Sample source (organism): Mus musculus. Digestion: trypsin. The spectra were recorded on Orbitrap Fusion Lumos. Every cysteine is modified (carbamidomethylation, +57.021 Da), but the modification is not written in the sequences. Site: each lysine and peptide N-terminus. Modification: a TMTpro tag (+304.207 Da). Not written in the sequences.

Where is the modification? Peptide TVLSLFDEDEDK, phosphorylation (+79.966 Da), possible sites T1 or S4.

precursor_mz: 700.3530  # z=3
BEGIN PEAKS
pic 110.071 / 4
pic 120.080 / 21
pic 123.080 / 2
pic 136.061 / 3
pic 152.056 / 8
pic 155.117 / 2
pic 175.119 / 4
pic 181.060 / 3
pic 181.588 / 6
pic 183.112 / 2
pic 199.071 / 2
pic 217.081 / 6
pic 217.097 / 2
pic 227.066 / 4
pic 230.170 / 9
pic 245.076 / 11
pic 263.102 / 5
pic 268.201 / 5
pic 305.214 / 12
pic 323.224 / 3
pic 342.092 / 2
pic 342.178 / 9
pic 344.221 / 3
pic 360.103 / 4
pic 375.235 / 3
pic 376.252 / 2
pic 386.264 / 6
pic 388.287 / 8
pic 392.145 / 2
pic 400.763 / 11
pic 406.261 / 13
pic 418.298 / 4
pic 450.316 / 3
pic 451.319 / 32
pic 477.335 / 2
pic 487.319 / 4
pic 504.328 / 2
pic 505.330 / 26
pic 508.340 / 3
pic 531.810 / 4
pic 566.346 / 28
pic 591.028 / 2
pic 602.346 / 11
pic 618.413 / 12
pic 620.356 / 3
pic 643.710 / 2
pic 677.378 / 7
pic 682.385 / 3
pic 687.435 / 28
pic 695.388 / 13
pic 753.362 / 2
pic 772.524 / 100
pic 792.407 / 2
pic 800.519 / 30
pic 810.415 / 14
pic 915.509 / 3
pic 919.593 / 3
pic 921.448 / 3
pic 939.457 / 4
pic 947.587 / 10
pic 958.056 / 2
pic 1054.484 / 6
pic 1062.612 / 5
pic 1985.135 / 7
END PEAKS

The modified site is S4, giving TVLS(ph)LFDEDEDK. b1 at 406.261, b2 at 505.330 and b3 at 618.413 will fit S4 but will not fit T1.

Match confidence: firm
Fragment assignments: 120.080 [immonium F], 217.081 [DE-CO internal], 227.066 [DE-H2O internal], 245.076 [DE internal], 263.102 [FD internal], 305.214 [whole tag], 342.092 [DED-H2O internal], 360.103 [DED internal], 392.145 [FDE internal], 406.261 [b1], 451.319 [y1], 477.335 [a2], 487.319 [b2-H2O], 505.330 [b2], 566.346 [y2], 618.413 [b3], 677.378 [y3-H2O], 687.435 [b4-H3PO4], 695.388 [y3], 792.407 [y4-H2O], 800.519 [b5-H3PO4], 810.415 [y4], 921.448 [y5-H2O], 939.457 [y5], 947.587 [b6-H3PO4], 1054.484 [y6], 1062.612 [b7-H3PO4]